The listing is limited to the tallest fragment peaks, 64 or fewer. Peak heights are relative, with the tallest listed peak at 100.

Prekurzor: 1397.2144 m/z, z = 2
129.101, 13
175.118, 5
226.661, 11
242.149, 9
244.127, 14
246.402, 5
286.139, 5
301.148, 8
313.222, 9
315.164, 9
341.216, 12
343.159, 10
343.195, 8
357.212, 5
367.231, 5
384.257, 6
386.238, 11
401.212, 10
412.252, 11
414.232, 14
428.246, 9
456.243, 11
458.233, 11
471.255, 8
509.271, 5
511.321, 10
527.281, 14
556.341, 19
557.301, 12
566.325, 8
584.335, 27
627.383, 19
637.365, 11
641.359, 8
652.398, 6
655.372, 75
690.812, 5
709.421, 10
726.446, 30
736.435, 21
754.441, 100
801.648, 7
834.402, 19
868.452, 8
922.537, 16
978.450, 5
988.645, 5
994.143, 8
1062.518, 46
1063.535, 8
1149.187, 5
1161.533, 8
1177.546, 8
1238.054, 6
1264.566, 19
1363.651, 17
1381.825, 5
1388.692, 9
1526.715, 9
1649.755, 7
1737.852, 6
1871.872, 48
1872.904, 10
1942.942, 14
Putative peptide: KDGLGLAVPAPTFYVSDVENYVGPER
How sure: secure, 99%
Other possibilities: n/a
Modifications: none
Calculated mass: 2792.4021 Da
Share of listed intensity explained: 70%
Protein match: Lysine-specific demethylase PHF2 (PHF2, O75151)
Location: 132-157
Interpreted peaks: 754.441 b8+; 655.372 b7+; 1871.872 y16+; 1062.518 y9+; 726.446 a8+; 584.335 b6+; 736.435 b8-H2O+; 1264.566 y11+; 627.383 a7+; 556.341 a6+; 834.402 y7+; 1363.651 y12+; 922.537 b10+; 414.232 b4+; 244.127 b2+; 557.301 y5+; 341.216 GLGL internal; 458.233 y4+; 386.238 a4+; 637.365 b7-H2O+; 343.159 VEN internal; 401.212 y3+; 1526.715 y13+; 1388.692 prec-NH3++; 242.149 GLA internal; 566.325 b6-H2O+; 1177.546 y10+; 471.255 b5+; 301.148 b3+; 175.118 y1+; 286.139 DGL internal

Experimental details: Organism: Homo sapiens. The sample: clinical group: histologically normal; time: fetal; material: heart; extract: basic reversed-phase peptide fractionation; method: basic reversed-phase fractionation, LTQ Orbitrap Elite; fraction: 29. Proteins were proteolysed with trypsin. The data were collected using HCD fragmentation.